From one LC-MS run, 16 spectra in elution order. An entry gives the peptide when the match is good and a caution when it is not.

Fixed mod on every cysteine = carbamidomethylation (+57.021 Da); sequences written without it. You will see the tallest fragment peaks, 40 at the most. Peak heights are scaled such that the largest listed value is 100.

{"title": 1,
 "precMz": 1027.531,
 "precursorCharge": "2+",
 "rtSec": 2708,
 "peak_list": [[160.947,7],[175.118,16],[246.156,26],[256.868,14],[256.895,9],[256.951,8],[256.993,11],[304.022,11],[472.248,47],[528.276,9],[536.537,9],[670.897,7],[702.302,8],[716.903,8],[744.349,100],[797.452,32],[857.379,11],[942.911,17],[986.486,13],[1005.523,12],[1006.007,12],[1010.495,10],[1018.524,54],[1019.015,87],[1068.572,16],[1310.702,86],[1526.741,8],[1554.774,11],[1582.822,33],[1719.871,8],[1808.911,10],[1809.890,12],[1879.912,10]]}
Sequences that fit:
  IREETDGGKPTVVAEPEAR | probable, 90%
PTMs: none
Source protein: Iron-sulfur cluster carrier protein (apbC, A0A9E4U238)
Fragment ions: y1 at 175.118, y2 at 246.156, y4 at 472.248, b4 at 528.276, b6 at 744.349, b9 at 986.486, parent-H2O^2 at 1018.524, parent-NH3^2 at 1019.015, y10 at 1068.572, y13 at 1310.702, b17 at 1808.911

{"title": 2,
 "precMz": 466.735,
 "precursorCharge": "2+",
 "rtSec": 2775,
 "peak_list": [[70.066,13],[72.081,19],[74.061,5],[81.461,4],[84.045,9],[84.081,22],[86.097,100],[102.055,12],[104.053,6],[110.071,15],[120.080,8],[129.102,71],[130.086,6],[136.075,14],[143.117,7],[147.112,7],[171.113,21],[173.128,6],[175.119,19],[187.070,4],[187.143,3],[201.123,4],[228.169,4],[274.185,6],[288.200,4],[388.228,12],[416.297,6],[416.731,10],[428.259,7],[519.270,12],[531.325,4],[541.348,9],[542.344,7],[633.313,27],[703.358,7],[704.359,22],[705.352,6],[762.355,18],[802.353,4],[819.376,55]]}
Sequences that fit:
  LGENMNVR | confident, 99%
PTMs: none
Source protein: Elongation factor Ts (tsf, A0A9E4P3X6)
Fragment ions: imm V at 72.081, imm E-H2O at 84.045, imm L/I at 86.097, imm E at 102.055, imm M at 104.053, a2 at 143.117, b2 at 171.113, y1 at 175.119, GE internal at 187.070, y2 at 274.185, y3 at 388.228, y4 at 519.270, y5 at 633.313, y6 at 762.355, y7-NH3 at 802.353, y7 at 819.376

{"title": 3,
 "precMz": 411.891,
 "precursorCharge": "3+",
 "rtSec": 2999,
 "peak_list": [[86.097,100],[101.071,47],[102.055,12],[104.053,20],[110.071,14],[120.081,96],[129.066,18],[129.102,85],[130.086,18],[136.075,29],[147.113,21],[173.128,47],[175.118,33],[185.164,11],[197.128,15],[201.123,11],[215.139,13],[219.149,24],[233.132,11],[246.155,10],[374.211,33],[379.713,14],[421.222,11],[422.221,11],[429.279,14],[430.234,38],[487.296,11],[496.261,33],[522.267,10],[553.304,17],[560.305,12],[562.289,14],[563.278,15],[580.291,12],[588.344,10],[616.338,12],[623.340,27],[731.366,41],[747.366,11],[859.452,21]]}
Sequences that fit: not identified

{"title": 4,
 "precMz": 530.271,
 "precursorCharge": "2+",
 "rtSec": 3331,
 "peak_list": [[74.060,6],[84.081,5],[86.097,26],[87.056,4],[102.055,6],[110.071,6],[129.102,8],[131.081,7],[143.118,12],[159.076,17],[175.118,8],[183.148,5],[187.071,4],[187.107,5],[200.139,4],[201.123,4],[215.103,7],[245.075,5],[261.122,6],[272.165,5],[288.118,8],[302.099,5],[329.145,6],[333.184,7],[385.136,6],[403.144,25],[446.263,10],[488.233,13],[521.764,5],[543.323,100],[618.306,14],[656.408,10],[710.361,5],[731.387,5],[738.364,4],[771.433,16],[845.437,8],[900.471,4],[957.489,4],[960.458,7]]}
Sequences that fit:
  VDNLGDLGEK | probable, 90%
PTMs: none
Source protein: Large ribosomal subunit protein bL9 (rplI, A0A9E4TTH9)
Fragment ions: imm K-NH3 at 84.081, imm L/I at 86.097, imm N at 87.056, imm E at 102.055, y1-H2O at 129.102, a2 at 187.107, b2 at 215.103, b3 at 329.145, y4 at 446.263, parent-NH3^2 at 521.764, y6 at 618.306, y7 at 731.387, y8 at 845.437, y9 at 960.458

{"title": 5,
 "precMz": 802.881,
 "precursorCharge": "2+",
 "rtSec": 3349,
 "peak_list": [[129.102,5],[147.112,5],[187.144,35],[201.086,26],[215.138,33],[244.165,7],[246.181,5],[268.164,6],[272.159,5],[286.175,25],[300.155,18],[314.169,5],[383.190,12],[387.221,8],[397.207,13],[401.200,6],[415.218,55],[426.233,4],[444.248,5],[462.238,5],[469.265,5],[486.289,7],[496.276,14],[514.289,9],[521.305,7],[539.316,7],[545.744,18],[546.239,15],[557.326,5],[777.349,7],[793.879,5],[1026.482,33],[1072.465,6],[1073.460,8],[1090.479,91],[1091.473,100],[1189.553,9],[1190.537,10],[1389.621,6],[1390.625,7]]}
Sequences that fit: not identified

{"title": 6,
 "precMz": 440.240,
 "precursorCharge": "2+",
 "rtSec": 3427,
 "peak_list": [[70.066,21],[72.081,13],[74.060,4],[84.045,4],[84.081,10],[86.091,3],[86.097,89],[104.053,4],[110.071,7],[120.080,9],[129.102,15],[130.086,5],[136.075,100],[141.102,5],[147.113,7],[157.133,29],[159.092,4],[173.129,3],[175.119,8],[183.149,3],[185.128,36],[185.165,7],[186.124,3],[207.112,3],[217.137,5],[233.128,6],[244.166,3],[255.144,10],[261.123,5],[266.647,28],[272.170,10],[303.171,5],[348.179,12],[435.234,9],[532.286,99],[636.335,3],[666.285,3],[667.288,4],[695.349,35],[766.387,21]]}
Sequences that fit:
  IAYPYPR | probable, 95%
PTMs: none
Source protein: Doubled CXXCH motif domain-containing protein (JAZ07_09080, A0A9E4KCN8)
Fragment ions: imm P at 70.066, imm L/I at 86.097, imm Y at 136.075, a2 at 157.133, y1 at 175.119, b2 at 185.128, YP-CO internal at 233.128, y2-NH3 at 255.144, YP internal at 261.123, y4^2 at 266.647, y2 at 272.170, y5^2 at 348.179, y3 at 435.234, y4 at 532.286, y5 at 695.349, y6 at 766.387

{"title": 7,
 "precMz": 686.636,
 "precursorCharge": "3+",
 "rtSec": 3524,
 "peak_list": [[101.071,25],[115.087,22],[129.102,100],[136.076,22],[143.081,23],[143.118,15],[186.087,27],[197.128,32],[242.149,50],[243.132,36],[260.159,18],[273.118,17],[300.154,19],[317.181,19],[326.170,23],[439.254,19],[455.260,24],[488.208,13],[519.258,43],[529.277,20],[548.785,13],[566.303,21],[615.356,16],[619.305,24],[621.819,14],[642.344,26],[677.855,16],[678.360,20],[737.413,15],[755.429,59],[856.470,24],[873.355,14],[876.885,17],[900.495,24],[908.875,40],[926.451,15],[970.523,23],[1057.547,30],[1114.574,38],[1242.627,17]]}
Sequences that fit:
  AAVAGETHEYTDMYPGM[Oxidation]AK | possible, 55%
Fragment ions: a2 at 115.087, y1-H2O at 129.102, imm Y at 136.076, b2 at 143.081, b3 at 242.149, y5-CH4SO at 455.260, y5 at 519.258, y15^2 at 873.355, y16^2 at 908.875

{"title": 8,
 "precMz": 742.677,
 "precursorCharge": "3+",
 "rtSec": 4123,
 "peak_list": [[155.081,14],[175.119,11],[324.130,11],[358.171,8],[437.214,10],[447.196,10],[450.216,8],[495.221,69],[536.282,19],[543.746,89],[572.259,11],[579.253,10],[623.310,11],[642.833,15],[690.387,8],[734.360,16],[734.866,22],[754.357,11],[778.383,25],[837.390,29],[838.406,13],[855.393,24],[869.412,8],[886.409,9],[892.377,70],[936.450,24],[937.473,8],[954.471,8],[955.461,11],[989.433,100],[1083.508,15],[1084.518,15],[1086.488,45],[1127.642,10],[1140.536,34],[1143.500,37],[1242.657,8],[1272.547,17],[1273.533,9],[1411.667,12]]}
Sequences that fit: no peptide assigned

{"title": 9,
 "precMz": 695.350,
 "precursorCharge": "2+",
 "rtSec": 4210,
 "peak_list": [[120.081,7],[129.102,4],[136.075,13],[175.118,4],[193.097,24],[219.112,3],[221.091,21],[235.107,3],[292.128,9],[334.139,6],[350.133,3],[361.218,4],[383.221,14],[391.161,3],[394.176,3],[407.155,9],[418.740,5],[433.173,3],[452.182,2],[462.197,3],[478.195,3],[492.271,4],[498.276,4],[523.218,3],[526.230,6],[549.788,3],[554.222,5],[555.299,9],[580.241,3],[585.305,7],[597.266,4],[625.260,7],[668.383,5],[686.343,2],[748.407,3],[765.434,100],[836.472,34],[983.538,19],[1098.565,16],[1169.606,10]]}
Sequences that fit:
  GYADFAPLGHSVR | confident, 99%
PTMs: none
Source protein: Adenylyl-sulfate reductase subunit beta (aprB, A0A9E4N5I5)
Fragment ions: imm F at 120.081, imm Y at 136.075, y1 at 175.118, a2 at 193.097, FA internal at 219.112, b2 at 221.091, YA internal at 235.107, b3 at 292.128, ADF internal at 334.139, YAD internal at 350.133, y3 at 361.218, y7^2 at 383.221, b4 at 407.155, y8^2 at 418.740, y9^2 at 492.271, y4 at 498.276, a5 at 526.230, y10^2 at 549.788, b5 at 554.222, y5 at 555.299, y11^2 at 585.305, a6 at 597.266, b6 at 625.260, y6 at 668.383, parent-H2O^2 at 686.343, y7-NH3 at 748.407, y7 at 765.434, y8 at 836.472, y9 at 983.538, y10 at 1098.565, y11 at 1169.606

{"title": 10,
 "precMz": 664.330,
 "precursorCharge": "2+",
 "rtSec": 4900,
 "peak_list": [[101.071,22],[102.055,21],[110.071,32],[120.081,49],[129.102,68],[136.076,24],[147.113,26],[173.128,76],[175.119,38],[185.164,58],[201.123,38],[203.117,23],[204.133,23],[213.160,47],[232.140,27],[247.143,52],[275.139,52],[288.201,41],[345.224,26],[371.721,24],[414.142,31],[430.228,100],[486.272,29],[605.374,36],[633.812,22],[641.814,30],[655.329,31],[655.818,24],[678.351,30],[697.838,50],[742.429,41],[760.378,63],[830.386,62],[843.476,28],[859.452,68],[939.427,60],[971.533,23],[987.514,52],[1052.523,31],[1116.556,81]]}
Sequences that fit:
  [Gln->pyro-Glu]-QNMGATHFIIGR | probable, 90%
PTMs: cyclisation to pyroglutamate on the N-terminus
Source protein: Sulfate adenylyltransferase (sat, A0A9E4TQP9)
Fragment ions: imm Q at 101.071, imm H at 110.071, imm F at 120.081, y1 at 175.119, y2 at 232.140, y3 at 345.224, y6^2 at 371.721, b4 at 414.142, y9^2 at 486.272, y5 at 605.374, parent-H2O^2 at 655.329, parent-NH3^2 at 655.818, y6 at 742.429, y7 at 843.476, y9 at 971.533

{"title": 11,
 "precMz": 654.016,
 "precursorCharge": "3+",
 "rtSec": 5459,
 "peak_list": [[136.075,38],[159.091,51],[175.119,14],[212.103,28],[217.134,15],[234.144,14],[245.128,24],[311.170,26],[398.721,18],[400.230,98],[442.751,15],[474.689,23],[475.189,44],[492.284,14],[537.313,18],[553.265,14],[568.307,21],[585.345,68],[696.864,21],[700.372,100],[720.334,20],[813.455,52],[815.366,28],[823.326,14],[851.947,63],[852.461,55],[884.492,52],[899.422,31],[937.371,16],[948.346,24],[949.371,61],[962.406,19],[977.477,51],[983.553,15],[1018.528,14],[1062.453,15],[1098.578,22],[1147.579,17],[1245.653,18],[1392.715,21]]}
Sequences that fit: unassigned

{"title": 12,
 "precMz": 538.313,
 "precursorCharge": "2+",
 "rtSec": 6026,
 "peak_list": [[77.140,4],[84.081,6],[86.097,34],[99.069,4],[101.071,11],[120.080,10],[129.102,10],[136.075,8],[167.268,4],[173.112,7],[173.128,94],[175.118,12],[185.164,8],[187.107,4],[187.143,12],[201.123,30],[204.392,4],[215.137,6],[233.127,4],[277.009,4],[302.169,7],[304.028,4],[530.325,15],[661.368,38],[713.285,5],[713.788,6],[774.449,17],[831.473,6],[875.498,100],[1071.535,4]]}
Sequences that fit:
  TVTLMELIR | probable, 90%
PTMs: none
Source protein: ATP synthase subunit beta (atpD, A0A944M7Y3)
Fragment ions: imm L/I at 86.097, a2 at 173.128, y1 at 175.118, TL-CO internal at 187.143, b2 at 201.123, TL internal at 215.137, b3 at 302.169, y4 at 530.325, y5 at 661.368, y6 at 774.449, y7 at 875.498

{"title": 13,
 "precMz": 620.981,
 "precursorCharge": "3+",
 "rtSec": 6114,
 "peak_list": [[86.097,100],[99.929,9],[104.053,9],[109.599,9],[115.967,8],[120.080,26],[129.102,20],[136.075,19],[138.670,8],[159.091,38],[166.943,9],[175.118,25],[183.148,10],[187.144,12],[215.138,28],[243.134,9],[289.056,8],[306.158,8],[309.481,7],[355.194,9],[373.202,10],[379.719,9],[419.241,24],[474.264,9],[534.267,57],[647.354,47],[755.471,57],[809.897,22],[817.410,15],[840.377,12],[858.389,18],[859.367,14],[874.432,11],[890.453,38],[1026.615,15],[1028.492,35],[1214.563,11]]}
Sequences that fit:
  LEGDRDATLGWIDIMR | confident, 99%
PTMs: none
Source protein: Ribulose bisphosphate carboxylase large chain (cbbL, A0A944M9Q7)
Fragment ions: imm L/I at 86.097, imm M at 104.053, imm W at 159.091, y1 at 175.118, a2 at 215.138, b2 at 243.134, y2 at 306.158, y3 at 419.241, y4 at 534.267, y5 at 647.354, y14^2 at 809.897, b8-H2O at 840.377, b8 at 858.389, y15^2 at 874.432, y7 at 890.453, b10 at 1028.492, b11 at 1214.563

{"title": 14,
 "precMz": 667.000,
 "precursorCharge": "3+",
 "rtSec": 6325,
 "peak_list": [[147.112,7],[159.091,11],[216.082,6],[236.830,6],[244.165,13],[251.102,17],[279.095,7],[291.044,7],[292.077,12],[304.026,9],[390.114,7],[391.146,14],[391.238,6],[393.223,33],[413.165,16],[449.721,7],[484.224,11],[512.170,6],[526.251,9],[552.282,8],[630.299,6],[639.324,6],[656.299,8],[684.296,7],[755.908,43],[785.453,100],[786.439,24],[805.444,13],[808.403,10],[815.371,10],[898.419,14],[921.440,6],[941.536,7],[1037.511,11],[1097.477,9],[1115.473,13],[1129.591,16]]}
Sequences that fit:
  TPEWAAEICGVPAEDIIK | probable, 90%
PTMs: only the fixed ones
Source protein: Molybdopterin-dependent oxidoreductase (JAZ07_09075, A0A9E4P588)
Fragment ions: y1 at 147.112, imm W at 159.091, y7^2 at 393.223, PAED internal at 413.165, PAEDI internal at 526.251, b6 at 656.299, PEWAAE internal at 684.296, y7 at 785.453, b8 at 898.419, y9 at 941.536, b10-H2O at 1097.477, b10 at 1115.473

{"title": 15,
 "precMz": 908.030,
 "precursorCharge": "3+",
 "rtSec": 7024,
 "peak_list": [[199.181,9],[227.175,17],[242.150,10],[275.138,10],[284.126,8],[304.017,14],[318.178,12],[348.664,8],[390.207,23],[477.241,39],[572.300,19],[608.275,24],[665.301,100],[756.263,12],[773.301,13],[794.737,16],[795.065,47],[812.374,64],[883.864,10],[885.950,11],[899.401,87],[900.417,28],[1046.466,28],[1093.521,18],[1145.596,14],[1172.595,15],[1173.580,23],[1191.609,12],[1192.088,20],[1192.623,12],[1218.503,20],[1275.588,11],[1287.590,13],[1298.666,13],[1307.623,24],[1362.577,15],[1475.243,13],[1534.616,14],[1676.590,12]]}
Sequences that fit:
  GWGNDGWGDGWGDGSGDFSFGMSGSAR | probable, 90%
PTMs: none
Source protein: Uncharacterized protein (JAY77_20090, A0A9E4JSP7)
Fragment ions: y4 at 390.207, y5 at 477.241, y6 at 608.275, y7 at 665.301, b7-NH3 at 756.263, b7 at 773.301, y8 at 812.374, y9 at 899.401, y10 at 1046.466, y12 at 1218.503, y14 at 1362.577, y16 at 1534.616, b17 at 1676.590

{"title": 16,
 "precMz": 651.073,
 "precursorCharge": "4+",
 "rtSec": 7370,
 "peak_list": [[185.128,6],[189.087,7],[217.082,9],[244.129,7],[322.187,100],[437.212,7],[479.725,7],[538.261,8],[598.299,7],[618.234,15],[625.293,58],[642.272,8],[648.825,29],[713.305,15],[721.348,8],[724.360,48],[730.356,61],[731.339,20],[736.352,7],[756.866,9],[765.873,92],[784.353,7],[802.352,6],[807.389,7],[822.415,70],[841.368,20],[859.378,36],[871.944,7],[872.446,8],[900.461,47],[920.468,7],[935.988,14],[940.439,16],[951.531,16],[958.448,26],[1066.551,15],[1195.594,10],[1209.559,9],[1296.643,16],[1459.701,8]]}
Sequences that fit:
  AASESGDLAGVLAYTEDKVVSTDFR | confident, 99%
PTMs: none
Source protein: Glyceraldehyde-3-phosphate dehydrogenase (gap, A0A9E4N6D2)
Fragment ions: LA internal at 185.128, ST internal at 189.087, SE internal at 217.082, DK internal at 244.129, y2 at 322.187, y3 at 437.212, y4 at 538.261, y10^2 at 598.299, b7 at 618.234, y5 at 625.293, y11^2 at 648.825, b8-H2O at 713.305, y12-H2O^2 at 721.348, y6 at 724.360, y12^2 at 730.356, y13-H2O^2 at 756.866, y13^2 at 765.873, b9-H2O at 784.353, b9 at 802.352, y14^2 at 822.415, b10-H2O at 841.368, b10 at 859.378, y15^2 at 871.944, y15^2 13C at 872.446, y16^2 at 900.461, b11-H2O at 940.439, y8 at 951.531, b11 at 958.448, y9 at 1066.551, y10 at 1195.594, y11 at 1296.643, y12 at 1459.701

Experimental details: Metaproteomic study of gill tissue from the lucinid clam Loripes orbiculatus collected in intertidal seagrass meadows at two sites, characterising the sulfur-oxidizing symbiont and a novel intracellular Shewanella symbiont. Twenty specimens (10 per site) were analysed. Sample conditions: organism: Loripes orbiculatus with symbionts (Candidatus Thiodiazotropha taylori, Shewanella sp.); material: gill tissue; setting: intertidal seagrass sediment. The protease here was trypsin. Precursors were fragmented using HCD; instrument: Q Exactive HF.